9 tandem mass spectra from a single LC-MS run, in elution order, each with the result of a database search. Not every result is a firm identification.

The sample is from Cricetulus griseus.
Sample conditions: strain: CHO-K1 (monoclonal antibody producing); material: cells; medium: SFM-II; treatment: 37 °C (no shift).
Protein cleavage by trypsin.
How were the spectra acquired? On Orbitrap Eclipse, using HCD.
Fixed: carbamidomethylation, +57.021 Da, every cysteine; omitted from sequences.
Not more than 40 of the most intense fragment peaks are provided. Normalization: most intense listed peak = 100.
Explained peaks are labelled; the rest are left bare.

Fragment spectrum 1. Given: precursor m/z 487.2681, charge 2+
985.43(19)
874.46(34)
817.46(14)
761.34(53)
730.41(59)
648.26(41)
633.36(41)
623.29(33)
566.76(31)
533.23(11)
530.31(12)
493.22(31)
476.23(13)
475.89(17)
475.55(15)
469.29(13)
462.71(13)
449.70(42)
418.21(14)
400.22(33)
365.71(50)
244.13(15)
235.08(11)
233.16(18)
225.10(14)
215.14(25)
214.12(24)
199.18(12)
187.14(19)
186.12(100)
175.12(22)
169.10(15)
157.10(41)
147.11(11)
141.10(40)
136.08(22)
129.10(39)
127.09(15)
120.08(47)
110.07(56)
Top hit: no peptide assigned
Several fragments fit a peptide of similar m/z: NVLFSHLDDNER (3+, m/z 486.90): 175.12 is y1, 214.12 is b2, 418.21 is y3, 533.23 is y4, 648.26 is y5, 761.34 is y6, 985.43 is y8

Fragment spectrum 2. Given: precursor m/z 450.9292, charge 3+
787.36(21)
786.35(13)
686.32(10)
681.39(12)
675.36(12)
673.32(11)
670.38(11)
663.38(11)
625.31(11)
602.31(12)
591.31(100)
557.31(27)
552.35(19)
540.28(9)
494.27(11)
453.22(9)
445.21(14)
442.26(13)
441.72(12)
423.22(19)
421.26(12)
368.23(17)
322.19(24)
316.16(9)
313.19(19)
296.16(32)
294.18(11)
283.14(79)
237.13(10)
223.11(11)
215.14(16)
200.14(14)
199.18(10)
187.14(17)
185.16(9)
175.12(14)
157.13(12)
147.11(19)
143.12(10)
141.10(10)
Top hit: no confident match

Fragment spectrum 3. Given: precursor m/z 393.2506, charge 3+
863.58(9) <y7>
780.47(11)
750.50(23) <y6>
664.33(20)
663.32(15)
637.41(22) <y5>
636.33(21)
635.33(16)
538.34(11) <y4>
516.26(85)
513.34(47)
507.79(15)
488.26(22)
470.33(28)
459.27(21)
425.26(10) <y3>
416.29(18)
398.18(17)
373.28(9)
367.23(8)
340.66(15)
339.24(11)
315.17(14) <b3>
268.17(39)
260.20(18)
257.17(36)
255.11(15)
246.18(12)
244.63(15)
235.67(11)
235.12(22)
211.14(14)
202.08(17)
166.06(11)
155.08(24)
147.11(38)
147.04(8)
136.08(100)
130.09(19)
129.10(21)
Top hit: ISNLIVLHLR (probable, 90%)
Formula: C54H96N16O13 | Share of listed intensity explained: 10% | Bond coverage: 5 of 9 | Order not fixed by the main ion series: I1-N3, H8-R10
Likely co-fragmented peptide: DRPFFPGLVK (3+, m/z 392.56): 147.11 is y1, 246.18 is y2, 416.29 is y4, 513.34 is y5, 516.26 is b4, 663.32 is b5

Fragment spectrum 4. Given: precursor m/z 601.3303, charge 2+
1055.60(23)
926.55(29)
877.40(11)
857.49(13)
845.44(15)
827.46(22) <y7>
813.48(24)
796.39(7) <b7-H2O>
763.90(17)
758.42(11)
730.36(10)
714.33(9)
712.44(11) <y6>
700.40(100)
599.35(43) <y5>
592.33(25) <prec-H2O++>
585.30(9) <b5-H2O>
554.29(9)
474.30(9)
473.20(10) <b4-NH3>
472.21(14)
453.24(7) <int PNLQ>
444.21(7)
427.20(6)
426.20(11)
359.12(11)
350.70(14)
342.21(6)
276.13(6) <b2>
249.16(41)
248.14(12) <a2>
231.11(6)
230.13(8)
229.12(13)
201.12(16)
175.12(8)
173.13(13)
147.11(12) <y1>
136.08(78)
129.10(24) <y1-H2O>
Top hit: QFVDIPNLQK (probable, 95%)
Formula: C55H88N14O16 | Share of listed intensity explained: 26% | Bond coverage: 5 of 9 | Order not fixed by the main ion series: Q1-F2, P6-Q9
Likely co-fragmented peptide: IYGADDIELLPEAQKK (3+, m/z 601.65): 474.30 is y4, 700.40 is y6, 813.48 is y7, 877.40 is b8, 1055.60 is y9

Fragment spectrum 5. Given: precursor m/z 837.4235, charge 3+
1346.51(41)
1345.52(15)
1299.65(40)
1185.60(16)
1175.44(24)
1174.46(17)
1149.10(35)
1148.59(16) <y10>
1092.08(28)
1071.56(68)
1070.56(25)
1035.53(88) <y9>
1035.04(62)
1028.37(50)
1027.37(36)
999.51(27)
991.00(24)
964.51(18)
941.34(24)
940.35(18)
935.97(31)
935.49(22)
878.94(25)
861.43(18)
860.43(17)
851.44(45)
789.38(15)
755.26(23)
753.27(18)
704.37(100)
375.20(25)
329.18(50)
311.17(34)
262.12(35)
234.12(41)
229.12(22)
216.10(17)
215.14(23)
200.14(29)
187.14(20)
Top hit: LLASGAM[+15.9949]SESRGWLQPFSTATQR (possible, 45%)

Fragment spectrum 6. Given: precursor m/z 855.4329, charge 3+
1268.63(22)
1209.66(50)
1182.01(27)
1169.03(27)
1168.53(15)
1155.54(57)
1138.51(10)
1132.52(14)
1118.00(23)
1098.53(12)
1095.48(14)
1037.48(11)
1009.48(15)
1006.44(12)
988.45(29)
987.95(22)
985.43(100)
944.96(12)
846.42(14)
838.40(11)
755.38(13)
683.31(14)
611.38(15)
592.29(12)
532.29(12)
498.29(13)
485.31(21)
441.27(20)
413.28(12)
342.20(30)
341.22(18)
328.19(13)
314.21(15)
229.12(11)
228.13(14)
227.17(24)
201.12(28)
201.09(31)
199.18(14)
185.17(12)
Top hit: no reliable match
Several fragments fit a peptide of similar m/z: ILDVIGLPGEEDWPR (2+, m/z 854.94): 227.17 is b2, 342.20 is b3, 611.38 is b6, 985.43 is y8, 1098.53 is y9, 1155.54 is y10, 1268.63 is y11

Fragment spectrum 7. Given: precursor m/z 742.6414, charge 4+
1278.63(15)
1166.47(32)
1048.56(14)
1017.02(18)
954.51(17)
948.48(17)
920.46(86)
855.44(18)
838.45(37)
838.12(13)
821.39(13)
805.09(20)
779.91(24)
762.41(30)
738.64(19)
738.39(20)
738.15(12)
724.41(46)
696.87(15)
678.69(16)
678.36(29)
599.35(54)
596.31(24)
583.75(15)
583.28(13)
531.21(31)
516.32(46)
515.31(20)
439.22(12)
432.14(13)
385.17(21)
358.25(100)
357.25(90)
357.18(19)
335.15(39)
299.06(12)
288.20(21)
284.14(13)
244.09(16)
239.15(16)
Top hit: none found

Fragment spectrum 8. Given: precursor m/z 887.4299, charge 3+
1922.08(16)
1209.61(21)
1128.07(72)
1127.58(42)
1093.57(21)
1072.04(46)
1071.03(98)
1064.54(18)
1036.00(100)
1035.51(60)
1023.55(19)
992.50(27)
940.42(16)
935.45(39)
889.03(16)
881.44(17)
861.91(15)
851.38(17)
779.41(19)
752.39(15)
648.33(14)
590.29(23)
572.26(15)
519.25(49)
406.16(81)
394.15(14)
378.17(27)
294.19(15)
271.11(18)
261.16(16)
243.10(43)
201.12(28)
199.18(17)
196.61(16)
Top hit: unassigned

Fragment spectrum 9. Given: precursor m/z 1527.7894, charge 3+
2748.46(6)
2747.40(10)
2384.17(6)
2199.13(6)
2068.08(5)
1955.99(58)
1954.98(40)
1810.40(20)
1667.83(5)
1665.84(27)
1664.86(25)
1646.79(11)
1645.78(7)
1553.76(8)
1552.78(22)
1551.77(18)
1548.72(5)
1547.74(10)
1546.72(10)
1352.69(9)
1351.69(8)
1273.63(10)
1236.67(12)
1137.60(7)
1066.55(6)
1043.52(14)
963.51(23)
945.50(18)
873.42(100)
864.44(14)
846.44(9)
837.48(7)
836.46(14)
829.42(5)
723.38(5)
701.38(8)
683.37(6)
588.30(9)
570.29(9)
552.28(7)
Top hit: none found